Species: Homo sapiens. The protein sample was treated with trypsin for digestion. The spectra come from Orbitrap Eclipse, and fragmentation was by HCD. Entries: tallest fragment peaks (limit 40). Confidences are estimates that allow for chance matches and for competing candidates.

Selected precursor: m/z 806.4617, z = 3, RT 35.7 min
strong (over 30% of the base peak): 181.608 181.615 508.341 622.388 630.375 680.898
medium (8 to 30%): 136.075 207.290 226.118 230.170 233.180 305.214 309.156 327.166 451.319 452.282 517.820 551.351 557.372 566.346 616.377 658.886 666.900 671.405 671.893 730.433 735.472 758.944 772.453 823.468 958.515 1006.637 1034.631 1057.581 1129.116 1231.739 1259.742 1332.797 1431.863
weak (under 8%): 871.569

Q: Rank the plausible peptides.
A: [TMTpro]-LRPLSYPQTVGETYGK[TMTpro] - very high, 99%

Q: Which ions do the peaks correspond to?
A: 451.32 y1, 508.34 y2, 671.41 y3, 772.45 y4, 958.52 y6, 1057.58 y7, 871.57 b5, 1034.63 b6, 517.82 b6²⁺, 566.35 b7²⁺, 1259.74 b8, 630.38 b8²⁺, 680.90 b9²⁺, 730.43 b10²⁺, 758.94 b11²⁺, 823.47 b12²⁺, 557.37 b2-NH3, 671.89 b9-H2O²⁺, 1006.64 a6, 226.12 internal-PQ, 309.16 internal-PQT-H2O, 327.17 internal-PQT, 136.08 Imm-Y, 305.21 cleaved tag

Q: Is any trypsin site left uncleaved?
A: Missed cleavages: none.

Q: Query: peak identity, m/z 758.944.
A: m/z 758.944 is identified as b11²⁺, representing the first 11 residues (LRPLSYPQTVG), charge 2+.

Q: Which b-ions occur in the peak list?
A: b5, b6, b7, b8, b9, b10, b11 and b12.